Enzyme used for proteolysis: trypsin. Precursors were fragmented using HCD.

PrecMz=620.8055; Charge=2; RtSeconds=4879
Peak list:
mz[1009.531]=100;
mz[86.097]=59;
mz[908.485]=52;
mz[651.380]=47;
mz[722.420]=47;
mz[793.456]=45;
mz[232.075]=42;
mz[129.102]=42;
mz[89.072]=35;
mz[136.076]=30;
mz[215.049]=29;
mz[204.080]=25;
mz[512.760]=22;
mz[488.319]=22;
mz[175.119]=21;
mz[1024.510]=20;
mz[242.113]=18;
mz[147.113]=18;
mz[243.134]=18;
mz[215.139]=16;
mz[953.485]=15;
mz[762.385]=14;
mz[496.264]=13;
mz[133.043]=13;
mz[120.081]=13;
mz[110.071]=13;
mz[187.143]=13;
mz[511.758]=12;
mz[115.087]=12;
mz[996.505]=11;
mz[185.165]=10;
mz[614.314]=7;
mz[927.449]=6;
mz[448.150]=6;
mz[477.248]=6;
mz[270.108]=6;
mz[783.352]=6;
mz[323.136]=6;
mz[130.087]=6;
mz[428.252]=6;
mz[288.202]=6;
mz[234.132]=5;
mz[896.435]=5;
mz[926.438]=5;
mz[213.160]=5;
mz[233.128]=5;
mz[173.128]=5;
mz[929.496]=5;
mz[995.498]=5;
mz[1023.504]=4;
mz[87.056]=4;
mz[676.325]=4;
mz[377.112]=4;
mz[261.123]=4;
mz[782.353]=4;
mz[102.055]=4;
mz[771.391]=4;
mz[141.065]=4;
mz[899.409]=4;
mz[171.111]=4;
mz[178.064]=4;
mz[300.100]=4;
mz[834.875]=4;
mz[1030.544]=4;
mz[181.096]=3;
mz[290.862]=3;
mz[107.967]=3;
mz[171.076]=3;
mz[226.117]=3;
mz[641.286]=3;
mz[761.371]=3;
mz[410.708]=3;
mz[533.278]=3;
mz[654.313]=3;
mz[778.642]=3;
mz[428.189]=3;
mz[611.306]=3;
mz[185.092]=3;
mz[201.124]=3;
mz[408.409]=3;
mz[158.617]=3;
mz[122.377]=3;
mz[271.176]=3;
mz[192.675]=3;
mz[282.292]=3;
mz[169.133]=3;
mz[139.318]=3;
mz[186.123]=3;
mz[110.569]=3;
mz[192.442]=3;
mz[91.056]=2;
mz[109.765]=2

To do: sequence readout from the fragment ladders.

Neutral mass 1239.596 Da (precursor m/z 620.8055, 2+).

Starting from water plus a proton (19.018), the y series reads from the C-terminus:
y1 175.119: +156.101 = R
y2 288.202: +113.083 = L/I
y4 488.319: +200.117 = a gap that could be L/I + S, or T + V
y5 651.380: +163.061 = Y
y6 722.420: +71.040 = A
y7 793.456: +71.036 = A
y8 908.485: +115.029 = D
y9 1009.531: +101.046 = T
MH+ exceeds the last y ion by 231.07, corresponding to a gap that could be A + C(+57.02)

From a start of one proton (1.007), the b ions read from the N-terminal end:
b2 232.075: +231.068 = a gap that could be A + C(+57.02)
b4 448.150: +216.075 = a gap that could be D + T, or E + S

Partial sequence: (231.068 Da)TDAAY(200.117 Da)LR. L is written for L/I.

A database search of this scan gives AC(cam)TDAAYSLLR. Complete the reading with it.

231.068 Da is AC(cam), whose residues add up to 231.068.
200.117 Da is SL, whose residues add up to 200.116.
Its calculated mass is 1239.592 Da, and the precursor gives 1239.596.

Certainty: near certain
Interpreted peaks: 86.10 (immonium L/I), 133.04 (immonium C(cam)), 136.08 (immonium Y), 173.13 (int. SL-CO), 175.12 (y1), 201.12 (int. SL), 204.08 (a2), 232.08 (b2), 271.18 (y2-NH3), 288.20 (y2), 377.11 (int. C(cam)TD), 448.15 (b4), 488.32 (y4), 496.26 (y9-H2O^2+), 651.38 (y5), 722.42 (y6), 793.46 (y7), 908.49 (y8), 1009.53 (y9)